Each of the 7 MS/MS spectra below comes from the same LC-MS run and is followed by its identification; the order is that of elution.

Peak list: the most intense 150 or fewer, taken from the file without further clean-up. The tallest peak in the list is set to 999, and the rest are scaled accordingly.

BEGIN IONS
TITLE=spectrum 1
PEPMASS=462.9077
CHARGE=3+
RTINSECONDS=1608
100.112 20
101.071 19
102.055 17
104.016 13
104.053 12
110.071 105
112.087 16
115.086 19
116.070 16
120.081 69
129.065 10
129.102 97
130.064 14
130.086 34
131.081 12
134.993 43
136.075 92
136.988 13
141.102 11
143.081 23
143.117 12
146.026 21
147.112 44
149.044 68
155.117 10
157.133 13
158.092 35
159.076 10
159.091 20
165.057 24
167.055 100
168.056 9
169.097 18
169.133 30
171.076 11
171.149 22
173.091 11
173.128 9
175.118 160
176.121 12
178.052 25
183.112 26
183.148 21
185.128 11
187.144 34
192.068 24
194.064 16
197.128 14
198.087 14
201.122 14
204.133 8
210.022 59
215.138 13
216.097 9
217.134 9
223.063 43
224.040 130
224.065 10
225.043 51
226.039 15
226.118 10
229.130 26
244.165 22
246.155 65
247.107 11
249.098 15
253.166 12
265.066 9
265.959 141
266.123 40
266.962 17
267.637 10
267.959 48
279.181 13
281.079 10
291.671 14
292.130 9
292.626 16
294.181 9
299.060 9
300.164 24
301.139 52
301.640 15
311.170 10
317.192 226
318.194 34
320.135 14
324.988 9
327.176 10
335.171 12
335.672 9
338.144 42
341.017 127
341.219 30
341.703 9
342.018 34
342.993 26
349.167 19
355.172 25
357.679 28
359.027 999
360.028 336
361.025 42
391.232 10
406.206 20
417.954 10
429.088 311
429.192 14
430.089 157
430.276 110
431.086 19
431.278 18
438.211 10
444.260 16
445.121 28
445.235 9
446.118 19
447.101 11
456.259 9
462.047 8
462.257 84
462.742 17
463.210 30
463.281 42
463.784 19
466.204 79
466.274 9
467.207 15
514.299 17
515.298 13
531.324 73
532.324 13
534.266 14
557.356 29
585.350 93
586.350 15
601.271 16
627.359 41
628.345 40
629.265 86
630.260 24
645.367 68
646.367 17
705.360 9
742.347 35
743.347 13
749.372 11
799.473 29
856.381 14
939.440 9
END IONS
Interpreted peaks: {"175.118": "y1+", "246.155": "y2+", "317.192": "y3+", "430.276": "y4+", "531.324": "y5+", "645.367": "y6+", "338.144": "b3+", "466.204": "b4+", "629.265": "b5+", "742.347": "b6+", "158.092": "y1-NH3+", "229.130": "y2-NH3+", "300.164": "y3-NH3+", "514.299": "y5-NH3+", "627.359": "y6-H2O+", "628.345": "y6-NH3+", "320.135": "b3-H2O+", "173.091": "a2+", "438.211": "a4+", "601.271": "a5+", "101.071": "imm(Q)", "102.055": "imm(E)", "110.071": "imm(H)", "112.087": "imm(R-NH3)", "136.075": "imm(Y)", "176.121": "y1+ isotope", "318.194": "y3+ isotope", "431.278": "y4+ isotope", "467.207": "b4+ isotope", "532.324": "y5+ isotope", "646.367": "y6+ isotope", "743.347": "b6+ isotope"}
Peptide matches:
  AEHQYLNTLAAR - 99%

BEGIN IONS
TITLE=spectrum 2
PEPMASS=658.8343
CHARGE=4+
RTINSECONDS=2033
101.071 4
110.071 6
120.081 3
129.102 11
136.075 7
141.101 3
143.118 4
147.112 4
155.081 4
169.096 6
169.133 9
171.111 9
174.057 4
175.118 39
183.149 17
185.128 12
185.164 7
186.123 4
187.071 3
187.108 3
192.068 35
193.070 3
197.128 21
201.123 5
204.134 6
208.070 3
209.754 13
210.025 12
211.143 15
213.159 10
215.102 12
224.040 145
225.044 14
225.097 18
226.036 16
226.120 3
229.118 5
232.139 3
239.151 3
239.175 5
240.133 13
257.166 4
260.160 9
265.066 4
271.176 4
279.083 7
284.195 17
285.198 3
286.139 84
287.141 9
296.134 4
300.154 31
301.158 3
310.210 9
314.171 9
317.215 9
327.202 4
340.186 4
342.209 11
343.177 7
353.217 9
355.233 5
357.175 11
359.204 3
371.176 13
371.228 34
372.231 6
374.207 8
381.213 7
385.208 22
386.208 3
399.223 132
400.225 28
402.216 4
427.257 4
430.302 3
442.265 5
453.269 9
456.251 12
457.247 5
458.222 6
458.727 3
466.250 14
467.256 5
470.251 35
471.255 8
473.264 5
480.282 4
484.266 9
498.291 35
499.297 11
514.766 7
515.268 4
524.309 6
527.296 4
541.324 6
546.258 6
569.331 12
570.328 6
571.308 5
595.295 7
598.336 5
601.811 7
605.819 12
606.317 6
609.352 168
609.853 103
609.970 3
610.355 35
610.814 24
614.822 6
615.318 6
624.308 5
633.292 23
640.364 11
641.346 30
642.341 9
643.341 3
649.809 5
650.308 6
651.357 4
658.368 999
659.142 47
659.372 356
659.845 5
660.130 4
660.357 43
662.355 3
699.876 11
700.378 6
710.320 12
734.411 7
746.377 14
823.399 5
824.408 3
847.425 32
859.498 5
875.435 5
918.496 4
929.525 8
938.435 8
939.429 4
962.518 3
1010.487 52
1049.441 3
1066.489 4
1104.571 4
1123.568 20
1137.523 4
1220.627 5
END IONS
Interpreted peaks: {"175.118": "y1+", "232.139": "y2+", "466.250": "y4+", "595.295": "y5+", "710.320": "y6+", "823.399": "y7+", "938.435": "y8+", "1066.489": "y9+", "1137.523": "y10+", "225.097": "b2+", "296.134": "b3+", "624.308": "b6+", "458.222": "b9++", "514.766": "b10++", "571.308": "b11++", "381.213": "b11+++", "614.822": "b12++", "699.876": "b14++", "605.819": "b12-H2O++", "662.355": "b13-H2O++", "1123.568": "b22-H2O++", "101.071": "imm(Q)", "110.071": "imm(H)", "458.727": "b9++ isotope", "467.256": "y4+ isotope", "515.268": "b10++ isotope", "606.317": "b12-H2O++ isotope", "700.378": "b14++ isotope", "824.408": "y7+ isotope"}
Peptide matches:
  SHATINPHGIISIGPAQDLDEPHGR - 90%

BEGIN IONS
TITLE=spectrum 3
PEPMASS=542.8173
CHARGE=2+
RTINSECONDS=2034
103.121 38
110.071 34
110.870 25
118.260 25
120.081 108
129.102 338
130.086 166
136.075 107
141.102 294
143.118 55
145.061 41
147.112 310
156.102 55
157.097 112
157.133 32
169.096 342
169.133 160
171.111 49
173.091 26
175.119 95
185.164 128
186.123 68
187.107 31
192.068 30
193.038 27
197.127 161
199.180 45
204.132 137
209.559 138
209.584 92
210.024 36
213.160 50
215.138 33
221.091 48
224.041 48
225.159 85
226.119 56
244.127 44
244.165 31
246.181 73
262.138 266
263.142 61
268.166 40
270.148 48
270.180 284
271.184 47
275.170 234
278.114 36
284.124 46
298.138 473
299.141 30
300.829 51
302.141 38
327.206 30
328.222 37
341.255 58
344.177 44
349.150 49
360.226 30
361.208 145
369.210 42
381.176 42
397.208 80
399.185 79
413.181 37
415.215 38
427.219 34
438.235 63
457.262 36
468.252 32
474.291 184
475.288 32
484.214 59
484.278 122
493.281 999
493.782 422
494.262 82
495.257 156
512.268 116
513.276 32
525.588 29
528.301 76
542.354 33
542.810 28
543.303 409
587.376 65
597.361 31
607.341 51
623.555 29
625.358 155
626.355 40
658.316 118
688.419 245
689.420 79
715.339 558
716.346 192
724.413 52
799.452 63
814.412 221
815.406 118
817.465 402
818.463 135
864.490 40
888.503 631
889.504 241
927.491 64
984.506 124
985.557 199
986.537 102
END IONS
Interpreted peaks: {"147.112": "y1+", "262.138": "y2+", "361.208": "y3+", "474.291": "y4+", "587.376": "y5+", "688.419": "y6+", "817.465": "y7+", "888.503": "y8+", "985.557": "y9+", "493.281": "y9++", "197.127": "b2+", "268.166": "b3+", "397.208": "b4+", "724.413": "b7+", "129.102": "y1-H2O+", "130.086": "y1-NH3+", "244.127": "y2-H2O+", "344.177": "y3-NH3+", "457.262": "y4-NH3+", "799.452": "y7-H2O+", "484.278": "y9-H2O++", "169.133": "a2+", "369.210": "a4+", "298.138": "PAE internal", "328.222": "TLL internal", "399.185": "PAET internal", "415.215": "AETL internal", "512.268": "PAETL internal", "625.358": "PAETLL internal", "263.142": "y2+ isotope", "299.141": "PAE internal isotope", "493.782": "y9++ isotope", "513.276": "PAETL internal isotope", "689.420": "y6+ isotope", "818.463": "y7+ isotope", "889.504": "y8+ isotope"}
Peptide matches:
  VPAETLLVDK - 99%

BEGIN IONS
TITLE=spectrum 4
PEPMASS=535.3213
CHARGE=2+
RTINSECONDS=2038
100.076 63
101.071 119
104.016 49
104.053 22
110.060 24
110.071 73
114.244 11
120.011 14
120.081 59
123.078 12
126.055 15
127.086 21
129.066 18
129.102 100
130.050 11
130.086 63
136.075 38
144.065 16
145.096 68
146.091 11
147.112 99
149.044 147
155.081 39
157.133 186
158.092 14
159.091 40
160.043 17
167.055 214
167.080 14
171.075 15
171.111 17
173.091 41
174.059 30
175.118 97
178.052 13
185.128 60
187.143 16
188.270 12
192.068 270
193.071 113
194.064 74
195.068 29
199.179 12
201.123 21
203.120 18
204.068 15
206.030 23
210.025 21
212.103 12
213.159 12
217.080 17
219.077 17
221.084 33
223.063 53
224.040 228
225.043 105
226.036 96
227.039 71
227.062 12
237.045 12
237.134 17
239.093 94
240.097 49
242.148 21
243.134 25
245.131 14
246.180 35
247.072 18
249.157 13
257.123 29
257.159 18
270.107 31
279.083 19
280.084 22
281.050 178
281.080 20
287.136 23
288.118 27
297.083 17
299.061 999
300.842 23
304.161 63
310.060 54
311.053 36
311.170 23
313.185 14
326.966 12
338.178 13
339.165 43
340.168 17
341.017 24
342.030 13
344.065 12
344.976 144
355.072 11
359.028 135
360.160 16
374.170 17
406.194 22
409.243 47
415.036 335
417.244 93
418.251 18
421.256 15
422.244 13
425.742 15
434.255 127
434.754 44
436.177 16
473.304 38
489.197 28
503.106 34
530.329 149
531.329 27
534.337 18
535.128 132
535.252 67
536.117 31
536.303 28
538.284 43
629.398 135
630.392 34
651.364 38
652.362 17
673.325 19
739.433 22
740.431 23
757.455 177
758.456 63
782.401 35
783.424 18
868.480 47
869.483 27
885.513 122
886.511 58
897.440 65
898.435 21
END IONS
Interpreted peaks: {"175.118": "y1+", "304.161": "y2+", "417.244": "y3+", "530.329": "y4+", "629.398": "y5+", "757.455": "y6+", "885.513": "y7+", "185.128": "b2+", "313.185": "b3+", "158.092": "y1-NH3+", "287.136": "y2-NH3+", "740.431": "y6-NH3+", "868.480": "y7-NH3+", "434.255": "y7-H2O++", "157.133": "a2+", "101.071": "imm(Q)", "418.251": "y3+ isotope", "434.754": "y7-H2O++ isotope", "531.329": "y4+ isotope", "758.456": "y6+ isotope", "869.483": "y7-NH3+ isotope", "886.511": "y7+ isotope"}
Peptide matches:
  ALQQVLIER - 99%
Probably mixed in: ATDMIEYVK, 2+, precursor 535.26. Ions: y1+ 147.112, b2+ 173.091, y2+ 246.180, b3+ 288.118, y3+ 409.243, y4+ 538.284, y7+ 897.440

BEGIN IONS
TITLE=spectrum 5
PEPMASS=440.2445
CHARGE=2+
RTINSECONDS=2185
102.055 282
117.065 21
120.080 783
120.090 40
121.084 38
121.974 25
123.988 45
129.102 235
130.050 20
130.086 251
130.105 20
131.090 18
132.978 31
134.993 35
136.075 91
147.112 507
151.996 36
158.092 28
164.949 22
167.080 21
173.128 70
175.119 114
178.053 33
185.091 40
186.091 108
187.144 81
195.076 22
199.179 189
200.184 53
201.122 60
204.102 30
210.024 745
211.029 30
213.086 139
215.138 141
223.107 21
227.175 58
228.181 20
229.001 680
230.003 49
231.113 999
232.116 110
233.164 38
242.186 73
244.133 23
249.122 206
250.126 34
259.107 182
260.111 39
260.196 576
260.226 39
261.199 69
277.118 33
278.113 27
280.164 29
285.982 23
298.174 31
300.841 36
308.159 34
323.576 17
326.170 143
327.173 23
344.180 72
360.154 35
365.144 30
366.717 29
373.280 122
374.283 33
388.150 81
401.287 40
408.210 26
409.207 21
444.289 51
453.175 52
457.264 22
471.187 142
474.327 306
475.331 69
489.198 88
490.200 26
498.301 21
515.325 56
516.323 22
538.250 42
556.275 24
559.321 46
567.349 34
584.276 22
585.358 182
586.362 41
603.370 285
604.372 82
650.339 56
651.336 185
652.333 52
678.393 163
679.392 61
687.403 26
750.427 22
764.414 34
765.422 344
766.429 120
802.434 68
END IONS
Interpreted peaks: {"147.112": "y1+", "260.196": "y2+", "373.280": "y3+", "474.327": "y4+", "603.370": "y5+", "750.427": "y6+", "277.118": "b2+", "129.102": "y1-H2O+", "130.086": "y1-NH3+", "242.186": "y2-H2O+", "585.358": "y5-H2O+", "366.717": "y6-H2O++", "259.107": "b2-H2O+", "388.150": "b3-H2O+", "489.198": "b4-H2O+", "102.055": "a1+", "249.122": "a2+", "326.170": "ETI-H2O internal", "344.180": "ETI internal", "457.264": "ETIL internal", "120.080": "imm(F)", "121.084": "imm(F) isotope", "130.105": "y1-H2O+ isotope", "131.090": "y1-NH3+ isotope", "250.126": "a2+ isotope", "260.111": "b2-H2O+ isotope", "261.199": "y2+ isotope", "327.173": "ETI-H2O internal isotope", "374.283": "y3+ isotope", "475.331": "y4+ isotope", "490.200": "b4-H2O+ isotope", "586.362": "y5-H2O+ isotope", "604.372": "y5+ isotope"}
Peptide matches:
  EFETILK - 99%

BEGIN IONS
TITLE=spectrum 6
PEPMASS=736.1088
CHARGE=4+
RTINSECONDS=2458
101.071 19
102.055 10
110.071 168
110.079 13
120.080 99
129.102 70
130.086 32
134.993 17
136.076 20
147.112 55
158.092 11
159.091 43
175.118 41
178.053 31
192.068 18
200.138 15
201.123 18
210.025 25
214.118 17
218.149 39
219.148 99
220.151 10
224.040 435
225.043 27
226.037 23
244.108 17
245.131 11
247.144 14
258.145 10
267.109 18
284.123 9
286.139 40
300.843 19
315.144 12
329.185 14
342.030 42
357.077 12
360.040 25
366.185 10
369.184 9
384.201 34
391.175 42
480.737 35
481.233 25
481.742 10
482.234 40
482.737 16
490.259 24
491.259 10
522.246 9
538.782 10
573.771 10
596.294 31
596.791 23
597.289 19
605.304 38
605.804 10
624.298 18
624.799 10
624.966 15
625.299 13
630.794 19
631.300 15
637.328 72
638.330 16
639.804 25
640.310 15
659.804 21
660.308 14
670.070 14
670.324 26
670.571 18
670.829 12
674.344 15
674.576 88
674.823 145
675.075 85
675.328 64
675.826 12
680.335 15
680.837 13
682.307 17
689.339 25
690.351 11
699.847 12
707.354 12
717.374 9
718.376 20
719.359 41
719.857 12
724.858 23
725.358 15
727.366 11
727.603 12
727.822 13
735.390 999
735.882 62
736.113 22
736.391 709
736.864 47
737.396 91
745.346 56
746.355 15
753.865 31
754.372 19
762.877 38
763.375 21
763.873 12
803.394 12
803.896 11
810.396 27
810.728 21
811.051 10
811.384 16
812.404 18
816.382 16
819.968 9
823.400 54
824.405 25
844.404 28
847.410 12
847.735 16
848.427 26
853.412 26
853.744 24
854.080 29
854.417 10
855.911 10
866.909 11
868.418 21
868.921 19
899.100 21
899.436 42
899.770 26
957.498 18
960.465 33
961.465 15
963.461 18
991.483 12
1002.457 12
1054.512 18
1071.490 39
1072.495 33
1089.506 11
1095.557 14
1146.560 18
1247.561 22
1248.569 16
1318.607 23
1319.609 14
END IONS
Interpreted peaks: {"147.112": "y1+", "218.149": "y2+", "490.259": "y5+", "637.328": "y6+", "823.400": "y7+", "960.465": "y8+", "480.737": "y8++", "1089.506": "y9+", "573.771": "y10++", "1247.561": "y11+", "624.298": "y11++", "1318.607": "y12+", "659.804": "y12++", "866.909": "y16++", "810.396": "y22+++", "853.412": "y23+++", "640.310": "y23++++", "899.100": "y24+++", "674.576": "y24++++", "247.144": "b2+", "384.201": "b3+", "605.304": "b10++", "719.359": "b12++", "762.877": "b13++", "812.404": "b14++", "991.483": "b18++", "129.102": "y1-H2O+", "130.086": "y1-NH3+", "200.138": "y2-H2O+", "201.123": "y2-NH3+", "329.185": "y3-NH3+", "1071.490": "y9-H2O+", "366.185": "b3-H2O+", "963.461": "b8-H2O+", "482.234": "b8-H2O++", "538.782": "b9-H2O++", "596.294": "b10-H2O++", "753.865": "b13-H2O++", "803.394": "b14-H2O++", "219.148": "a2+", "736.113": "parent++++", "258.145": "SVA internal", "267.109": "HE internal", "391.175": "WFG internal", "101.071": "imm(Q)", "102.055": "imm(E)", "110.071": "imm(H)", "120.080": "imm(F)", "159.091": "imm(W)", "220.151": "a2+ isotope", "482.737": "b8-H2O++ isotope", "491.259": "y5+ isotope", "596.791": "b10-H2O++ isotope", "597.289": "b10-H2O++ 2nd isotope", "605.804": "b10++ isotope", "624.799": "y11++ isotope", "625.299": "y11++ 2nd isotope", "638.330": "y6+ isotope", "660.308": "y12++ isotope", "674.823": "y24++++ isotope", "675.075": "y24++++ 2nd isotope", "675.328": "y24++++ 3rd isotope", "719.857": "b12++ isotope", "754.372": "b13-H2O++ isotope", "763.375": "b13++ isotope", "763.873": "b13++ 2nd isotope", "803.896": "b14-H2O++ isotope", "810.728": "y22+++ isotope", "824.405": "y7+ isotope", "853.744": "y23+++ isotope", "854.080": "y23+++ 2nd isotope", "854.417": "y23+++ 3rd isotope", "899.436": "y24+++ isotope", "899.770": "y24+++ 2nd isotope", "961.465": "y8+ isotope", "1072.495": "y9-H2O+ isotope", "1248.569": "y11+ isotope", "1319.609": "y12+ isotope"}
Peptide matches:
  FVHEQRPSLDIDSVATGEHWFGSQAK - 99%

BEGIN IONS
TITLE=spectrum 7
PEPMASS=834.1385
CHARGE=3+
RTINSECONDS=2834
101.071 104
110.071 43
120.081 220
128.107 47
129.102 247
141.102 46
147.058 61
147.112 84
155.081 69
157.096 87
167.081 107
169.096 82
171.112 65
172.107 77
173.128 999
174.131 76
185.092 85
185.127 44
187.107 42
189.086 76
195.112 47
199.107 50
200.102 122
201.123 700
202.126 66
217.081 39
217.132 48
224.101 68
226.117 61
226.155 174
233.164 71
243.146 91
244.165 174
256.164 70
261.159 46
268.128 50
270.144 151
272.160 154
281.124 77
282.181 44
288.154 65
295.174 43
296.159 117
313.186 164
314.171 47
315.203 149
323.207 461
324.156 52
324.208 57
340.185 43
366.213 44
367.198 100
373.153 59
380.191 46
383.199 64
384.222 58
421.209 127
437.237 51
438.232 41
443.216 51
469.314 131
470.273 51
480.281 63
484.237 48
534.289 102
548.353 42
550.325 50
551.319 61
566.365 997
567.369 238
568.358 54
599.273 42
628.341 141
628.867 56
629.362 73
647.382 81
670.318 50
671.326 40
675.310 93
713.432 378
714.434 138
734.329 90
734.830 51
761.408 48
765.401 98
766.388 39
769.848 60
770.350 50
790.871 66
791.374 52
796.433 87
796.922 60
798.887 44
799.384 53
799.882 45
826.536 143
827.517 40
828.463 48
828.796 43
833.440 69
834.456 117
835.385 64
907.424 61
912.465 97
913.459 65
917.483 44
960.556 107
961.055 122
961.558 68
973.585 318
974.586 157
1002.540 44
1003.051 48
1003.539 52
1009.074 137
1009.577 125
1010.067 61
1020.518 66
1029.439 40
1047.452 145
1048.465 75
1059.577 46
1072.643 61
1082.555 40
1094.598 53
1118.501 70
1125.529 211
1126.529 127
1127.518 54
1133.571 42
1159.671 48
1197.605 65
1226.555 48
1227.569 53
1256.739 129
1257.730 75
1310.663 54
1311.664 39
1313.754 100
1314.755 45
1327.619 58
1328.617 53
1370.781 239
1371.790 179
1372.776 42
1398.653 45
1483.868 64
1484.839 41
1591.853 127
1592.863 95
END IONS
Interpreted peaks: {"147.112": "y1+", "315.203": "y3+", "628.341": "y7+", "765.401": "y8+", "383.199": "y8++", "912.465": "y9+", "1082.555": "y11+", "1197.605": "y12+", "1310.663": "y13+", "1591.853": "y16+", "796.433": "y16++", "917.483": "y18++", "1002.540": "y20++", "1094.598": "y22++", "200.102": "b2+", "313.186": "b3+", "384.222": "b4+", "129.102": "y1-H2O+", "201.123": "y2-NH3+", "295.174": "b3-H2O+", "296.159": "b3-NH3+", "366.213": "b4-H2O+", "367.198": "b4-NH3+", "480.281": "b5-NH3+", "550.325": "b6-H2O+", "551.319": "b6-NH3+", "101.071": "a1+", "172.107": "a2+", "256.164": "ALA internal", "282.181": "PAI internal", "110.071": "imm(H)", "120.081": "imm(F)", "202.126": "y2-NH3+ isotope", "1003.051": "y20++ isotope", "1311.664": "y13+ isotope", "1592.863": "y16+ isotope"}
Peptide matches:
  QALALAVNKPAIIDAVFHGAGQPAK - 85%
  something else - 15%

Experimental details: Proteolytic enzyme: trypsin. The instrument in this experiment was Q Exactive HF.